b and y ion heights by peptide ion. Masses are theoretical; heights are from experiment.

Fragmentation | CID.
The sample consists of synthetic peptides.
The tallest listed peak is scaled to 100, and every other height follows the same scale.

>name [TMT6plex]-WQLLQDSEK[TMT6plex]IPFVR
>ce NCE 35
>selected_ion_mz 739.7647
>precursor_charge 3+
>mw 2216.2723
m/z (Th)  RA  label
416.250  8  b1
494.829  13  y6^2+
518.309  21  y4
544.308  12  b2
559.350  3  y7^2+
602.866  100  y8^2+
631.393  5  y5
657.392  14  b3
660.380  7  y9^2+
724.409  4  y10^2+
770.476  10  b4
780.951  6  y11^2+
793.951  24  b9^2+
837.493  8  y12^2+
850.493  26  b10^2+
898.535  7  b5
901.522  17  y13^2+
972.553  7  b12^2+
988.651  3  y6
1013.562  55  b6
1022.088  12  b13^2+
1100.594  2  b7
1204.725  3  y8
1229.636  5  b8
1319.752  2  y9
1447.811  1  y10
$$$$

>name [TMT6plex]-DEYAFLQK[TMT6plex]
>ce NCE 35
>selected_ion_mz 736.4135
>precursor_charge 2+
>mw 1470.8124
m/z (Th)  RA  label
345.197  43  b1
376.276  72  y1
418.266  1  y5^2+
474.240  53  b2
499.797  8  y6^2+
504.334  41  y2
564.319  2  y7^2+
617.418  54  y3
637.303  50  b3
708.340  100  b4
764.487  50  y4
835.524  49  y5
855.409  57  b5
968.493  57  b6
998.587  79  y6
1096.551  39  b7
1127.630  40  y7
$$$$

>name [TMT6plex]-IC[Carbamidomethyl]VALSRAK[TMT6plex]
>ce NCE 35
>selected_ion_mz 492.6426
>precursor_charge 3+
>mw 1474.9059
m/z (Th)  RA  label
343.254  13  b1
345.727  7  y4^2+
376.276  40  y1
402.269  7  y5^2+
437.787  7  y6^2+
447.313  70  y2
503.285  20  b2
515.307  27  b7^2+
550.826  10  b8^2+
567.337  70  y8^2+
602.353  30  b3
603.414  10  y3
673.390  100  b4
786.474  27  b5
873.507  7  b6
874.567  7  y6
$$$$

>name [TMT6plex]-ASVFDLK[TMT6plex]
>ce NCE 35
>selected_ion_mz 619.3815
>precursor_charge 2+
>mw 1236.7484
m/z (Th)  RA  label
301.207  9  b1
376.276  13  y1
388.239  18  b2
469.281  3  y6^2+
487.308  20  b3
489.360  100  y2
604.387  12  y3
634.376  7  b4
749.403  88  b5
751.455  33  y4
850.524  7  y5
862.487  6  b6
937.556  13  y6
$$$$

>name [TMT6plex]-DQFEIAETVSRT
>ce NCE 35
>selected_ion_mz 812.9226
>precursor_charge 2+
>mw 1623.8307
m/z (Th)  RA  label
276.167  1  y2
345.197  43  b1
363.199  4  y3
462.267  11  y4
473.256  24  b2
563.315  54  y5
620.324  25  b3
692.357  11  y6
749.367  100  b4
753.393  70  b11^2+
763.394  43  y7
862.451  68  b5
876.479  50  y8
933.488  47  b6
1005.521  25  y9
1062.531  71  b7
1152.589  28  y10
1163.578  19  b8
1262.647  20  b9
1280.648  39  y11
1349.679  6  b10
$$$$

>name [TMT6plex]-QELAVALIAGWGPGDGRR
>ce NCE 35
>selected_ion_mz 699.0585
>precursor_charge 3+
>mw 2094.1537
m/z (Th)  RA  label
194.624  5  y3^2+
252.138  1  y4^2+
329.175  9  y6^2+
331.220  3  y2
358.229  19  b1
388.242  62  y3
450.725  8  y8^2+
479.236  14  y9^2+
487.271  22  b2
503.268  2  y4
514.755  10  y10^2+
560.290  2  y5
571.297  11  y11^2+
600.355  20  b3
627.839  9  y12^2+
657.343  6  y6
663.357  12  y13^2+
671.393  74  b4
712.891  5  y14^2+
714.364  3  y7
748.410  11  y15^2+
770.461  51  b5
804.952  35  y16^2+
841.498  100  b6
869.473  36  y17^2+
900.443  2  y8
954.582  80  b7
957.465  3  y9
961.028  36  b17^2+
1028.502  1  y10
1067.666  32  b8
1138.703  23  b9
1195.725  20  b10
1381.804  5  b11
1438.826  6  b12
1707.927  9  b15
$$$$

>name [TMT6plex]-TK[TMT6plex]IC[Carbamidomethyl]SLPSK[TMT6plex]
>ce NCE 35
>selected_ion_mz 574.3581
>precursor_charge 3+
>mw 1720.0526
m/z (Th)  RA  label
280.684  6  y3^2+
331.218  9  b1
344.742  9  b2^2+
376.276  14  y1
401.284  13  b3^2+
463.308  11  y2
481.299  27  b4^2+
524.815  56  b5^2+
560.361  100  y3
581.357  36  b6^2+
629.883  2  b7^2+
673.445  13  y4
688.476  2  b2
695.928  8  y8^2+
760.477  11  y5
801.560  2  b3
920.507  6  y6
1033.591  2  y7
1048.623  3  b5
1161.707  5  b6
$$$$

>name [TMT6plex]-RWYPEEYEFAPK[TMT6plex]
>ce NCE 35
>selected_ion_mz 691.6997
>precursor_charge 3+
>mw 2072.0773
m/z (Th)  RA  label
237.168  6  y2^2+
272.686  1  y3^2+
368.211  2  b3^2+
376.276  14  y1
386.271  2  b1
416.737  2  b4^2+
473.328  100  y2
481.258  13  b5^2+
544.366  19  y3
545.780  28  b6^2+
572.351  1  b2
627.311  21  b7^2+
735.414  5  b3
765.367  2  b9^2+
800.885  57  b10^2+
820.477  5  y5
961.509  2  b5
983.540  5  y6
1090.552  5  b6
1112.583  2  y7
1253.615  2  b7
1382.658  4  b8
1529.726  1  b9
1600.763  2  b10
$$$$